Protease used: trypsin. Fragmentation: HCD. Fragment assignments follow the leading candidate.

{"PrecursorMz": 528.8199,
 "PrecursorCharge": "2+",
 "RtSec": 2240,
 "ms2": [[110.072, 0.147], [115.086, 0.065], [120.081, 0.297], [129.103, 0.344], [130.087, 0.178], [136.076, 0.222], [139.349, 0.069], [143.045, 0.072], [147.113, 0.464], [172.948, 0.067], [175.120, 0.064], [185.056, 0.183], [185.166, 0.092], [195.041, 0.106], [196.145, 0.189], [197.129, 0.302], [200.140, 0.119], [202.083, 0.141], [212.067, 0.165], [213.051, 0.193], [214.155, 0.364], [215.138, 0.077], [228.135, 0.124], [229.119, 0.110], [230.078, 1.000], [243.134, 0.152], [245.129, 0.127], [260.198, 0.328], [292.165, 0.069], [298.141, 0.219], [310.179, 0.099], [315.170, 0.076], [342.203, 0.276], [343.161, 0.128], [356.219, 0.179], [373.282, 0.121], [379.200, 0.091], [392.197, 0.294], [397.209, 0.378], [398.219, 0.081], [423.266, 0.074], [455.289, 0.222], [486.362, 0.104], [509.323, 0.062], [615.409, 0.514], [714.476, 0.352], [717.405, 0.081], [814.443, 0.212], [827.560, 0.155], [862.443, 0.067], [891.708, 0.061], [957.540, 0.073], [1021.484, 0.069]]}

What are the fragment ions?
mz,ion
147.113,y1 +K
260.198,y2 +I
373.282,y3 +I
486.362,y4 +I
615.409,y5 +E
714.476,y6 +V
827.560,y7 +L
230.078,b2 +DN
343.161,b3 +L
129.103,y1-H2O
130.087,y1-NH3
212.067,b2-H2O
213.051,b2-NH3
202.083,a2
315.170,a3
342.203,internal LVE
356.219,internal EII
455.289,internal LVEI

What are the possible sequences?
DNLVEIIIK
Estimated probability: 99%